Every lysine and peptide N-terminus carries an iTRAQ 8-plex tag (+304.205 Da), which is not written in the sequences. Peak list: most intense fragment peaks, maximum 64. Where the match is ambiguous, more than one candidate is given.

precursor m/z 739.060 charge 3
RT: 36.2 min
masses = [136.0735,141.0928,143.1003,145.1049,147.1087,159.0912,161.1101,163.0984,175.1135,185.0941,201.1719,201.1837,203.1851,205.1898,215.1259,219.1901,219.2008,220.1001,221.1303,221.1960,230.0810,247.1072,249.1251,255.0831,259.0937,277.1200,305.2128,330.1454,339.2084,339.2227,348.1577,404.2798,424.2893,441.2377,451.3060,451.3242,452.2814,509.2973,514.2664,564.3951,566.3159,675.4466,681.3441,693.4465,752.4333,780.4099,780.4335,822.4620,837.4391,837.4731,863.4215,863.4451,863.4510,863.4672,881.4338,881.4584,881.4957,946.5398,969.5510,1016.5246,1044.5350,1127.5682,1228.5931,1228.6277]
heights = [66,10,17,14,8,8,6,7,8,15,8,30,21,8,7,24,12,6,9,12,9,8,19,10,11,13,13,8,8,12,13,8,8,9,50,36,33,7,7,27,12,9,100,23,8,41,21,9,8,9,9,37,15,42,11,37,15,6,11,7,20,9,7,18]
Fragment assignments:
m/z 451.3242: y1 +K
m/z 564.3951: y2 +L
m/z 693.4465: y3 +E
m/z 969.5510: y5 +FE
m/z 452.2814: b1 +F
m/z 509.2973: b2 +G
m/z 566.3159: b3 +G
m/z 681.3441: b4 +D
m/z 780.4099: b5 +V
m/z 881.4584: b6 +T
m/z 1044.5350: b7 +Y
m/z 675.4466: y3-H2O
m/z 863.4510: b6-H2O
m/z 1127.5682: b8-H2O
m/z 1228.6277: b9-H2O
m/z 424.2893: a1
m/z 1016.5246: a7
m/z 136.0735: immonium Y
Rank 1: FGGDVTYTTFEELK
Confidence: 0.99
Other contenders: nothing close
Modified residues: only the fixed ones; Chemical formula: C88[13C]14H155N21[15N]2O31; Theoretical neutral mass: 2214.1670 Da; Bond coverage: 11 of 13; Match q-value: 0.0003; Organism: Thermococcus eurythermalis; Precursor neutral mass: 2214.158 Da

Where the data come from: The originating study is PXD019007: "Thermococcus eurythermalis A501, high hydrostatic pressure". The sample material stems from Thermococcus eurythermalis. Quantitative proteomics of the hyperthermophilic, piezophilic archaeon Thermococcus eurythermalis A501 under extreme stresses, here high hydrostatic pressure. Cells grown at 40 MPa (at 85°C and 95°C) were compared with the optimal condition (85°C, pH 7, 2.3% NaCl, 10 MPa), using quadruplicate cultures and 8-plex iTRAQ labelling. Cells lysed in urea/thiourea/CHAPS, reduced, alkylated, acetone precipitated, trypsin digested, 8-plex iTRAQ labelled, pooled, SCX fractionated into 20 fractions; nano-LC C18 35 min gradient, TripleTOF 5600 IDA. Sample conditions: strain: A501; material: cells; medium: Thermococcales rich medium; genome: CP008887-CP008888. Digest: trypsin. For these measurements the instrument was TripleTOF 5600.